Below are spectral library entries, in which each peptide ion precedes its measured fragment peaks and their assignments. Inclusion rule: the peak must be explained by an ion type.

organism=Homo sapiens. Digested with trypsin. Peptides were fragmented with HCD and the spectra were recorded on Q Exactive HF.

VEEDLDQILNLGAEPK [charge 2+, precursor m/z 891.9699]
129.103 = 69 "y1-H2O+"
130.087 = 19 "y1-NH3+"
147.114 = 40 "y1+"
199.182 = 20 "int IL-CO"
200.141 = 17 "int LN-CO"
201.125 = 94 "a2+"
227.174 = 22 "int IL"
228.137 = 40 "int LN"
229.120 = 95 "b2+"
244.169 = 74 "y2+"
355.203 = 34 "y3-H2O+"
358.160 = 30 "b3+"
374.120 = 18 "int EED"
444.243 = 20 "y4+"
473.187 = 44 "b4+"
501.272 = 53 "y5+"
558.276 = 21 "a5+"
586.281 = 22 "b5+"
614.344 = 35 "y6+"
701.312 = 21 "b6+"
728.397 = 53 "y7+"
829.372 = 23 "b7+"
841.485 = 100 "y8+"
883.436 = 26 "parent-NH3++"
954.554 = 48 "y9+"
1055.526 = 21 "b9+"
1065.574 = 23 "y10-NH3+"
1082.612 = 35 "y10+"
1197.649 = 73 "y11+"
Confidence: 0.99

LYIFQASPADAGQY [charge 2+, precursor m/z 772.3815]
120.082 = 79 "imm(F)"
136.076 = 59 "imm(Y)"
182.082 = 32 "y1+"
249.161 = 47 "a2+"
277.156 = 100 "b2+"
284.124 = 43 "int PAD"
292.129 = 32 "y2-H2O+"
293.116 = 42 "y2-NH3+"
310.142 = 15 "y2+"
350.138 = 27 "y3-NH3+"
372.155 = 18 "int DAGQ"
389.217 = 17 "int IFQ"
390.242 = 38 "b3+"
460.257 = 13 "int IFQA"
540.243 = 42 "int PADAGQ"
665.356 = 17 "b5+"
721.316 = 60 "y7+"
736.402 = 24 "b6+"
823.440 = 28 "b7+"
991.519 = 42 "b9+"
1106.549 = 14 "b10+"
Confidence: 0.99

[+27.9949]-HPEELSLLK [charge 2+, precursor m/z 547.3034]
84.045 = 9 "imm(E-H2O)"
84.082 = 14 "imm(K-NH3)"
86.097 = 100 "imm(L/I)"
102.056 = 6 "imm(E)"
110.072 = 23 "imm(H)"
129.103 = 20 "y1-H2O+"
130.087 = 14 "y1-NH3+"
138.067 = 4 "a1+"
147.113 = 20 "y1+"
166.062 = 19 "b1+"
260.198 = 8 "y2+"
464.774 = 5 "y8++"
634.290 = 6 "b5+"
703.312 = 8 "b6-H2O+"
816.385 = 5 "b7-H2O+"
928.534 = 8 "y8+"
Confidence: 0.90